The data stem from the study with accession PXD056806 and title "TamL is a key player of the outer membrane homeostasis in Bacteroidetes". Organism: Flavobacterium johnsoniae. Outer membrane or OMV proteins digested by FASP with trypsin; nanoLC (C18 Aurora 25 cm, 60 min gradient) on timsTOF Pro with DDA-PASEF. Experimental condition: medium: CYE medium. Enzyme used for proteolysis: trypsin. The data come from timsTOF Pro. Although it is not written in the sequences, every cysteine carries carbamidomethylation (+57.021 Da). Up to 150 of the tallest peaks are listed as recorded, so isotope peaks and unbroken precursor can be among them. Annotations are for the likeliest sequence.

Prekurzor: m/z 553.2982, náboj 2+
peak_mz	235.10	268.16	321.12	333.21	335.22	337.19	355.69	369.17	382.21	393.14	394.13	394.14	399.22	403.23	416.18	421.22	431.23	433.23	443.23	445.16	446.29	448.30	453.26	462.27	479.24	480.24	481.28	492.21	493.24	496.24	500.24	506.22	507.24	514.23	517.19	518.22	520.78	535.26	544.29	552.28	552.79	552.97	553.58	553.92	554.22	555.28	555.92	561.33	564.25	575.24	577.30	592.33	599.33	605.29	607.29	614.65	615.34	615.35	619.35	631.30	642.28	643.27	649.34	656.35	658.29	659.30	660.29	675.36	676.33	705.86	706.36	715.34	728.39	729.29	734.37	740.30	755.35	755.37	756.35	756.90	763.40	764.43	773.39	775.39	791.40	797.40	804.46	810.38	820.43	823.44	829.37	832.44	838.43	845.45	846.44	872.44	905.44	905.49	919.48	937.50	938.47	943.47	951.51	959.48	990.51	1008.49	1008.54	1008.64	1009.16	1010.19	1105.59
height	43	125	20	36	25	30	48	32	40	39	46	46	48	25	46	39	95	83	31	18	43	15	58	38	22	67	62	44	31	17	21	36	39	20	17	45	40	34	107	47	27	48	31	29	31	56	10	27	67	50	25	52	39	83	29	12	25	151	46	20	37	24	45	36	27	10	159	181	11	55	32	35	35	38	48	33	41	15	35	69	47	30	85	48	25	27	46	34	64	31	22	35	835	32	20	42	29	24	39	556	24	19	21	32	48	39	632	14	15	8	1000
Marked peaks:
precursor: 1105.59
y7: 838.43
y9: 1008.54
y8: 937.50
y6: 675.36
b6: 660.29
b3: 268.16
precursor-H2O(2+): 544.29
b4: 431.23
b7: 773.39
y7-H2O: 820.43
y9-H2O: 990.51
internal-VYND: 492.21
b8: 872.44
y8-H2O: 919.48
internal-YND: 393.14
b6-H2O: 642.28
y3: 333.21
internal-YNDI: 506.22
b9: 959.48
y5: 561.33
b6-NH3: 643.27
b7-H2O: 755.37
Best candidate: PAVYNDIVSK
Conf.: 0.99
Next best: none found
Modifications: none; Formula: C50H80N12O16; Monoisotopic mass: 1104.5815 Da; Error: +0.3 ppm; Intensity explained: 57%; Protein's organism: Flavobacterium johnsoniae; Precursor neutral mass: 1104.582 Da; Residues whose order the peaks leave open: none